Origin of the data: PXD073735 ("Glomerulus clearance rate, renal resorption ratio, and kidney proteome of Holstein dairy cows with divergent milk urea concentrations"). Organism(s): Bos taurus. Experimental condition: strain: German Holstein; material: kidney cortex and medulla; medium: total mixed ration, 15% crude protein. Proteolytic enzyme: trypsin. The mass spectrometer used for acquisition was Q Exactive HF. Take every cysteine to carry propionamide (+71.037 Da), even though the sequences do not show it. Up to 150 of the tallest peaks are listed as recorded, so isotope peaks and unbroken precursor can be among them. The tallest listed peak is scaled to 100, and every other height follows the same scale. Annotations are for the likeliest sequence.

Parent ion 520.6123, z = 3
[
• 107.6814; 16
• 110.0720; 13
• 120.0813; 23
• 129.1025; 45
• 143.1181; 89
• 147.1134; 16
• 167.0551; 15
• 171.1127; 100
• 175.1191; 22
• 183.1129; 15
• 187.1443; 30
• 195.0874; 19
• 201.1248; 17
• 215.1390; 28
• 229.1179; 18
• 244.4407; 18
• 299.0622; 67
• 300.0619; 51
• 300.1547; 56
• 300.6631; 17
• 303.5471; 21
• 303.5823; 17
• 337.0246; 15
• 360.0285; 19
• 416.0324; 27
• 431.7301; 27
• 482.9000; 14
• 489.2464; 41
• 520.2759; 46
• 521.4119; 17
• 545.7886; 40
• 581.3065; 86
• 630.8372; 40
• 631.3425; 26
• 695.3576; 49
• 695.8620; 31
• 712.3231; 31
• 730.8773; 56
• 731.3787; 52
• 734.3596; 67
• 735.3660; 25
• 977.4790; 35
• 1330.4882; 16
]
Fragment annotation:
y(1): 175.1191
y(6): 734.3596
y(7)++: 431.7301
y(8): 977.4790
y(8)++: 489.2464
y(9)++: 545.7886
y(10)++: 581.3065
y(11)++: 630.8372
y(12)++: 695.3576
y(13)++: 730.8773
b(2): 171.1127
b(3): 300.1547
a(2): 143.1181
internal EV-CO: 201.1248
internal EV: 229.1179
y(11)++ iso1: 631.3425
y(12)++ iso1: 695.8620
y(13)++ iso1: 731.3787
y(6) iso1: 735.3660
Candidate: VAEVALDKGCSQLR
Probability correct: 0.99
Modifications: only the fixed ones
Theoretical neutral mass: 1558.8137 Da
Mass error: +0.9 ppm
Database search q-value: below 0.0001
Organism: Bos taurus
Measured neutral mass: 1558.815 Da
Order taken from the database: G9-L13